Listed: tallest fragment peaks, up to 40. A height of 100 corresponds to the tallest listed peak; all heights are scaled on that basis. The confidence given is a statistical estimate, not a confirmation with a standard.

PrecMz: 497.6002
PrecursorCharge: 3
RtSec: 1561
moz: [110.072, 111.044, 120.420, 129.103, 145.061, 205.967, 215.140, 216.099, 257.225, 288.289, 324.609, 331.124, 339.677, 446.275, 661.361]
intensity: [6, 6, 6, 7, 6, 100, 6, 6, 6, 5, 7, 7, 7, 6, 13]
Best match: SGADVVVTTGGTGITR
Confidence in the match: 0.90
Modifications: none
Molecular formula: C61H107N19O24
Theoretical neutral mass: 1489.7736 Da
Mass error: +3.4 ppm
Backbone bonds with an ion: 5 of 15
Protein match: Molybdopterin adenylyltransferase (moaB, Q8U3T3)
Measured neutral mass: 1489.779 Da
Ions assigned:
  661.361 y(7)
  331.124 b(4)
  145.061 b(2)
  446.275 y(4)
  216.099 b(3)

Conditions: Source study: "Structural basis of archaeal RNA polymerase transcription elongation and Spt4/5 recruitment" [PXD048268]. This one is from Pyrococcus furiosus. His-tag pulldown on MagneHis beads from lysed cells, acetone precipitation, SDS-PAGE with 23 gel slices, in-gel trypsin digestion, C18 nanoLC, Q Exactive HF DDA Top30; Mascot-merged results per lane. Digestion of the proteins employed trypsin. Source instrument: Q Exactive HF.